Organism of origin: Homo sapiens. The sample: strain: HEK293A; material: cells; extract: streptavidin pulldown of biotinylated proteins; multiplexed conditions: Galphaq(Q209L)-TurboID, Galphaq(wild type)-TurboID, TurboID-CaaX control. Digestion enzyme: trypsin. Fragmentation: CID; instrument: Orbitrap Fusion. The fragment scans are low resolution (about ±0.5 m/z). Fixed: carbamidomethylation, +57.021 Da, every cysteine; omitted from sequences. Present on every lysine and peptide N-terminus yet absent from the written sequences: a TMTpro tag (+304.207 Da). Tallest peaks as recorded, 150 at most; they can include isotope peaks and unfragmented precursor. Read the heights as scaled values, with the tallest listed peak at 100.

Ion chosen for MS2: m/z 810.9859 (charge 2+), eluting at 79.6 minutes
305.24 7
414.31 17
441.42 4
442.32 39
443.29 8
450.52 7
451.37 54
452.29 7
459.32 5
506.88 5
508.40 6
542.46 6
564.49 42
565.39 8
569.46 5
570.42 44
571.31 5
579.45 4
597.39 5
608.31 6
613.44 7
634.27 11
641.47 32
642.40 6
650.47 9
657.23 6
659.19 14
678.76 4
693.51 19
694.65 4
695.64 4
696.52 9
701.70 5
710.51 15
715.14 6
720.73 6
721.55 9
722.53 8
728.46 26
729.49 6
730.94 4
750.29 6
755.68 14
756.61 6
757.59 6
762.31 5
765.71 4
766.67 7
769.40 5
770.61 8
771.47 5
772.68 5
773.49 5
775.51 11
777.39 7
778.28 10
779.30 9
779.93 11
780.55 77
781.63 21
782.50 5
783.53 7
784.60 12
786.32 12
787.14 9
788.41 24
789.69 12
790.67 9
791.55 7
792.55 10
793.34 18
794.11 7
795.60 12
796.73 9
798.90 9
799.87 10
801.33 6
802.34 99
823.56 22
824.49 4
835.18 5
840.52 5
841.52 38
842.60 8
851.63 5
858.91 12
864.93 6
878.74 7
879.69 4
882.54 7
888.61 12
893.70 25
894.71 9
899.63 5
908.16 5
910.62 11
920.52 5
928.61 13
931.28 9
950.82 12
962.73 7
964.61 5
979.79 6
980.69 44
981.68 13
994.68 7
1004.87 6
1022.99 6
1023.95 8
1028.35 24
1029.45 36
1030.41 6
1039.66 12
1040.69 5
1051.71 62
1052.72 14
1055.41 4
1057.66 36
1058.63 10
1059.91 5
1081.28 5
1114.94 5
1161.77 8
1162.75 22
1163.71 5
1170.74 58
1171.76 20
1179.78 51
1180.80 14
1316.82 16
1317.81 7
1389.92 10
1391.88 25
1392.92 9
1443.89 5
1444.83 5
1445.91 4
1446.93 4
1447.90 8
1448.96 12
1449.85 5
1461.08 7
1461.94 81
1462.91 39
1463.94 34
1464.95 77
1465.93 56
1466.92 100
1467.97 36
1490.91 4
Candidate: HQASISELK
ID confidence: 99%
Calculated monoisotopic mass: 1619.9492 Da
Share of listed intensity explained: 46%
Cleavages seen: 8 of 8
Taxon: Homo sapiens
What each peak is:
451.37 y1
564.49 y2
693.51 y3
780.55 y4
893.70 y5
980.69 y6
1051.71 y7
1179.78 y8
442.32 b1
570.42 b2
641.47 b3
728.46 b4
841.52 b5
928.61 b6
1057.66 b7
1170.74 b8
962.73 y6-H2O
1161.77 y8-H2O
1162.75 y8-NH3
710.51 b4-H2O
823.56 b5-H2O
910.62 b6-H2O
1039.66 b7-H2O
414.31 a1
542.46 a2
613.44 a3
802.34 p-H2O++
443.29 b1 isotope
452.29 y1 isotope
565.39 y2 isotope
571.31 b2 isotope
642.40 b3 isotope
694.65 y3 isotope
729.49 b4 isotope
781.63 y4 isotope
842.60 b5 isotope
894.71 y5 isotope
981.68 y6 isotope
1052.72 y7 isotope
1058.63 b7 isotope
1163.71 y8-NH3 isotope
1171.76 b8 isotope
1180.80 y8 isotope